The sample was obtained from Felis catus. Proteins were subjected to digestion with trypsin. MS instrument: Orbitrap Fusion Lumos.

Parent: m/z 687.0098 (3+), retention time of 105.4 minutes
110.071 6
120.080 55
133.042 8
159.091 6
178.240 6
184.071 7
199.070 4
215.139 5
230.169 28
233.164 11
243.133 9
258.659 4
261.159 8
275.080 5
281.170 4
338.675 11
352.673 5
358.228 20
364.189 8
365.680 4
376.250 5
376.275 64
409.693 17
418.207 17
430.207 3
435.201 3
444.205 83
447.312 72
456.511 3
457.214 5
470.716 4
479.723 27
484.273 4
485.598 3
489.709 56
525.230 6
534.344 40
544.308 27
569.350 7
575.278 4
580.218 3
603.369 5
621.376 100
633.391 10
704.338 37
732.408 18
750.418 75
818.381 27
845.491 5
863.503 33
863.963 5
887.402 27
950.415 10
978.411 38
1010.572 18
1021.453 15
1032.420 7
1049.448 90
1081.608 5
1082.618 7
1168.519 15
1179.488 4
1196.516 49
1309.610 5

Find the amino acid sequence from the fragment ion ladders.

The 3+ precursor ion, m/z 687.0098, has neutral mass 2058.008 Da.

y ladder from the C-terminus, baseline water + proton = 19.018:
y1 376.275: +357.257 = K(+229.16)
y2 447.312: +71.037 = A
y3 534.344: +87.032 = S
y4 621.376: +87.032 = S
y5 750.418: +129.042 = E
y6 863.503: +113.085 = L/I
y7 1010.572: +147.069 = F
y8 1081.608: +71.036 = A
What is left from the last y ion to MH+: 977.41 = a stretch that the mass alone does not identify

b series, N-terminal end first, starting from the mass of a proton (1.007):
b1 358.228: +357.221 = Q with the terminal +229.16
b2 544.308: +186.080 = W
b3 704.338: +160.030 = C(+57.02)
b4 818.381: +114.043 = N
b5 978.411: +160.030 = C(+57.02)
b6 1049.448: +71.037 = A
b7 1196.516: +147.068 = F
b8 1309.610: +113.094 = L/I

Match = [+229.1629]-QWC[+57.0215]NC[+57.0215]AFLESSAK[+229.1629], mass (calc.) = 2058.007 Da. The steps do not tell L from I, so the letters chosen there are not shown by the ladders.

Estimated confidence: 99%
Labelled peaks:
y1 376.275
y2 447.312
y3 534.344
y4 621.376
y5 750.418
y6 863.503
y7 1010.572
y8 1081.608
b1 358.228
b2 544.308
b3 704.338
b4 818.381
b5 978.411
b6 1049.448
b7 1196.516
b8 1309.610
y4-18 603.369
y5-18 732.408
y6-18 845.491
b6-17 1032.420
b7-17 1179.488
a5 950.415
a6 1021.453
a7 1168.519
int. LE-28 215.139
int. FL-28 233.164
int. LE 243.133
int. FL 261.159
int. C[+57.0215]N 275.080
imm(F) 120.080
imm(C(cam)) 133.042
imm(W) 159.091
tag ion 230.169